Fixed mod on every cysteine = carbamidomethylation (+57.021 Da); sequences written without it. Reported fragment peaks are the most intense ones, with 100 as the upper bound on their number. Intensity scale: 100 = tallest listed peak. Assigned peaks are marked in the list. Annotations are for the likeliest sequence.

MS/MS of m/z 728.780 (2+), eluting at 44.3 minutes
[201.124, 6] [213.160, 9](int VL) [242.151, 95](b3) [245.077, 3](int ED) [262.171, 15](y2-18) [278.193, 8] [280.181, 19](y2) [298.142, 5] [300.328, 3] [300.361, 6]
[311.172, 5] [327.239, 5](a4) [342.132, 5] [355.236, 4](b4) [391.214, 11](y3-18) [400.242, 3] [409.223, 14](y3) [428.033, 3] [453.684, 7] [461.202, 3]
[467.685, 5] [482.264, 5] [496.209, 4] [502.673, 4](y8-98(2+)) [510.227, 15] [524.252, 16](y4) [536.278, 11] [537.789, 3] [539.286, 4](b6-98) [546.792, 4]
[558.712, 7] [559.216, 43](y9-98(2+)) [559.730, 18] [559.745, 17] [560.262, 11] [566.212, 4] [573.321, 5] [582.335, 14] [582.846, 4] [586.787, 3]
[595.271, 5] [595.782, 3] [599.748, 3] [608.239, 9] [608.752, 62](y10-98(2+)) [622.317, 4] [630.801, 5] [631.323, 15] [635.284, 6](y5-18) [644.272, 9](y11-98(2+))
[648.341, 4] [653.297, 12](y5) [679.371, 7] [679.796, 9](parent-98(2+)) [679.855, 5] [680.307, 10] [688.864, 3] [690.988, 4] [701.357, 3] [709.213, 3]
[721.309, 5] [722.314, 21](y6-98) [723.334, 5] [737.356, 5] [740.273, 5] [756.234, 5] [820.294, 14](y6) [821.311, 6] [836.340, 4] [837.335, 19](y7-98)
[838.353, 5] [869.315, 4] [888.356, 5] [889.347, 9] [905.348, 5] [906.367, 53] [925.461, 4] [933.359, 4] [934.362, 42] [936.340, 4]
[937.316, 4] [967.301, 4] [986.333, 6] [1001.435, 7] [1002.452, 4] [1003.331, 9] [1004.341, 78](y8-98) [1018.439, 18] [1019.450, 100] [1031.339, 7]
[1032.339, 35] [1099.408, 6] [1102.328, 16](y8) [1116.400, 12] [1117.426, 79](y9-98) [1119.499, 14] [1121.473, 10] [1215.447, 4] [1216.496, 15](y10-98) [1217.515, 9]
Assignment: AAVLS(ph)DS(ph)EDEEK(+4)
Conf.: confident
Modifications: phosphorylation on S5, phosphorylation on S7 and a SILAC label on K12
Elemental formula: C52H83[2H]4N13O31P2
Theoretical neutral mass: 1455.5357 Da
Matched intensity: 46%
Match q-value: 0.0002
From protein: Protein IWS1 homolog (IWS1, Q96ST2)
Residues: 394-405
Precursor neutral mass: 1455.545 Da

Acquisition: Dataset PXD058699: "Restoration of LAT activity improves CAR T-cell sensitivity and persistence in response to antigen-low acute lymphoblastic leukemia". Origin (species): Homo sapiens. Sample conditions: strain: Jurkat (CD22BBz CAR clone) co-incubated with NALM6; material: cells; time: 15 min co-incubation; extract: phosphopeptides (TiO2 and Fe-NTA enrichment); fraction: high pH fraction 11. Enzyme used for proteolysis: trypsin. Run on Q Exactive HF-X, fragmented with HCD.